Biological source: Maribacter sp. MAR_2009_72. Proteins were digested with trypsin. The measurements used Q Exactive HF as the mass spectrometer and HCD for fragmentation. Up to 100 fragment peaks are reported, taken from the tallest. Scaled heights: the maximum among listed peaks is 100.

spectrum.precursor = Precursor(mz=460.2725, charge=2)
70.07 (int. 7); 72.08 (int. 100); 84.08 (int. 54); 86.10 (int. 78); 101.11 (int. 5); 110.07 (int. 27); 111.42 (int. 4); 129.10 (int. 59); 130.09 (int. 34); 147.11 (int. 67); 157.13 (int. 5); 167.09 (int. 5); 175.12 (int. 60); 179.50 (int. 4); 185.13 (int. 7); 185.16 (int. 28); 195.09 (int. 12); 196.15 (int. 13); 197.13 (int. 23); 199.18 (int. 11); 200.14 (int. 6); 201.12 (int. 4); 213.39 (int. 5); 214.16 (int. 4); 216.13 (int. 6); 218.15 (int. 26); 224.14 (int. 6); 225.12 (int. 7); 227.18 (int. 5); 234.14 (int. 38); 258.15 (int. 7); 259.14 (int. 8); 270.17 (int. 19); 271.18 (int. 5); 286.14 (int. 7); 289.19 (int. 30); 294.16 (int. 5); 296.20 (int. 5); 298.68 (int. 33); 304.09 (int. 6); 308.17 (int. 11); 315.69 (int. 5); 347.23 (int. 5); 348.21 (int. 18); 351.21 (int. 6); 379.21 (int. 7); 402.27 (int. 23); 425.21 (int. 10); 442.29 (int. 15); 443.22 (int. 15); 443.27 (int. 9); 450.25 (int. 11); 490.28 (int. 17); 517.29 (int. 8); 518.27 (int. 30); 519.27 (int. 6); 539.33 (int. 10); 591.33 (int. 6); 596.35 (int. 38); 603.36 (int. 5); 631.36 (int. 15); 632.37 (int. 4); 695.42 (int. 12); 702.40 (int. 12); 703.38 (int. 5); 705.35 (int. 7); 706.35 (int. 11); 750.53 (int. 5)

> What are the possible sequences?
[Gln->pyro-Glu]-QLVGHIAAK
Confidence: 99%

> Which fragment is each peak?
{"immonium V": 72.08, "immonium L/I": 86.10, "y1": 147.11, "y1-H2O": 129.10, "immonium K-NH3": 84.08, "y6": 596.35, "y1-NH3": 130.09, "y6++": 298.68, "y3": 289.19, "b5": 518.27, "immonium H": 110.07, "y2": 218.15, "y4": 402.27, "a2": 197.13, "y5++": 270.17, "y7++": 348.21, "a5": 490.28, "b6": 631.36, "int(GH)": 195.09, "y7": 695.42, "b7": 702.40, "int(GHI)": 308.17, "y5": 539.33, "int(GHIA)": 379.21, "int(IA)": 185.13, "b2": 225.12, "y2-H2O": 200.14, "a3": 296.20, "int(VGH)": 294.16, "a6": 603.36, "y3-H2O": 271.18, "int(GH-CO)": 167.09, "int(IA-CO)": 157.13, "immonium K": 101.11, "y2-NH3": 201.12}

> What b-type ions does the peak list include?
b2, b5, b6 and b7.

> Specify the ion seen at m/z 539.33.
The ion observed at m/z 539.33 is y5. It represents the last 5 residues (HIAAK), charge 1+.

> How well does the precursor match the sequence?
With a calculated m/z of 460.2716, the error comes to +1.9 ppm.